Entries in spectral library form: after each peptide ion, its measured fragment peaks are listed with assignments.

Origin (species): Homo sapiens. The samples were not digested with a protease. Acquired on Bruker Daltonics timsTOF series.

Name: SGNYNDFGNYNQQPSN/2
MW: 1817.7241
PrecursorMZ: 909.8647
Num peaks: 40
317.139 66 y3
445.193 17 y4
536.224 11 b5
651.227 26 b6
687.296 16 y6
705.288 18
752.266 18
772.320 13
781.281 33 b7-NH3
798.295 35 b7
821.271 12
837.320 12 b8-H2O
850.365 13 y7
852.359 17
952.342 12 b9-NH3
969.375 17 b9
1004.408 13 y9-NH3
1021.427 46 y9
1099.375 14
1116.439 55
1132.418 23 b10
1135.477 20
1217.502 17
1229.447 13 b11-NH3
1246.473 13 b11
1267.398 19
1271.404 17
1295.518 19
1374.533 15 b12
1375.560 38
1391.551 15
1467.534 14
1486.566 15
1502.583 86 b13
1533.659 15
1690.675 19
1784.719 20
1802.756 21
1817.636 13
1821.779 100
Chance of being right: 99%

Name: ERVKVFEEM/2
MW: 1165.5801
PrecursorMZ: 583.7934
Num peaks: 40
261.086 3 y2-H2O
486.255 3
499.212 3
513.308 7 b4
517.759 3
518.259 5
546.253 3
555.215 4 y4
574.272 3
594.368 3 b5-H2O
612.379 12 b5
631.336 3
661.362 3
666.386 3
696.359 4
723.405 6
729.378 4
731.452 5 a6
751.355 3
759.448 9 b6
775.412 5
783.403 3
811.401 4
828.420 5
847.393 3
856.401 6
860.484 10 a7
870.462 7 b7-H2O
888.489 16 b7
907.478 4
946.448 4
989.537 5 a8
999.508 4 b8-H2O
1017.520 13 b8
1018.542 5
1072.562 4
1130.554 4
1148.557 16
1151.588 6
1166.578 100 p
Chance of being right: 99%

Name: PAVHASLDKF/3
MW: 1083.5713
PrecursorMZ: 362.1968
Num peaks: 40
209.097 23
237.207 19
244.126 24
260.120 37
291.153 21
312.853 22
317.180 33
340.642 21
345.171 17
377.187 17
405.228 39 b4
409.213 71 y3
448.260 20 a5
460.248 19 b9^2+
462.251 27
466.238 40
476.266 22 b5
479.061 16
522.278 19 y4
524.236 100
542.269 19
550.262 33
561.313 37
564.296 20
579.318 22
591.268 16
609.324 17 y5
615.318 18
617.334 27
619.341 60
655.310 18
680.354 38 y6
711.367 22
723.363 26
758.422 45
800.404 16 y7-NH3
813.394 55
840.449 26
909.366 27
953.462 61
Chance of being right: 99%

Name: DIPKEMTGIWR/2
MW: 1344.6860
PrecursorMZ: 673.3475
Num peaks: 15
226.151 1 internal PK
355.192 2 internal PKE
531.296 2 y4
583.303 1 b5
632.346 6 y5
757.389 1
763.384 10 y6
892.433 17 y7
1020.528 14 y8
1099.564 3 y9-H2O
1117.571 97 y9
1230.669 7 y10
1328.654 4
1345.684 100 p
1350.799 1
Chance of being right: 99%

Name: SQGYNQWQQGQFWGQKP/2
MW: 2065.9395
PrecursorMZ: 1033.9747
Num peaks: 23
429.238 3 y4
550.220 1 b5
615.315 4 y5
647.323 1
661.256 1 b6-NH3
678.279 2 b6
762.389 5 y6
847.334 2 b7-NH3
864.363 2 b7
947.463 4 y8
975.402 1 b8-NH3
992.414 2 b8
1036.958 2
1075.532 4 y9
1120.479 2 b9
1203.585 3 y10
1389.669 2 y11
1435.612 1 b12-NH3
1638.678 1 b13
1851.843 3 y15
2031.863 1
2049.912 8
2066.937 100 p
Chance of being right: 99%